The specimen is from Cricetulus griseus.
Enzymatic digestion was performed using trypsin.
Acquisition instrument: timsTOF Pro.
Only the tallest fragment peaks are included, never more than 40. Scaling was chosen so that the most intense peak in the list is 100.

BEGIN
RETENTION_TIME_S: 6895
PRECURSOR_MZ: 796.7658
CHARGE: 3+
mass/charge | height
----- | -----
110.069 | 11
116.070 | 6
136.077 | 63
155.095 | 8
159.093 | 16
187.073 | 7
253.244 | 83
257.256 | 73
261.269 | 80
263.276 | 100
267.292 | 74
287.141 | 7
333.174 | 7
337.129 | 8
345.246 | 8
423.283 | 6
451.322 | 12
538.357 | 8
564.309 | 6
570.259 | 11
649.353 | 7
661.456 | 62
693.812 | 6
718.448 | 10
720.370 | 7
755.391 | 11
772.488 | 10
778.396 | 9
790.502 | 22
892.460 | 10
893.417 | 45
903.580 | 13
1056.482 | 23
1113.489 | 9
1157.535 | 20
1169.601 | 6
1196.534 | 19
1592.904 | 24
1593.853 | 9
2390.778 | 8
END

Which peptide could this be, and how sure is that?
[+304.2071]-TEGGEDYTGATVIEPLK[+304.2071]
Certainty: very strong, 99%

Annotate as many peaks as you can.
Imm-Y at 136.077; y1+ at 451.322; b4+ at 649.353; y3+ at 661.456; y4-H2O+ at 772.488; b5+ at 778.396; y4+ at 790.502; b6+ at 893.417; y5+ at 903.580; b7+ at 1056.482; b8+ at 1157.535; b9-H2O+ at 1196.534; y12-H2O+ at 1592.904; y12-NH3+ at 1593.853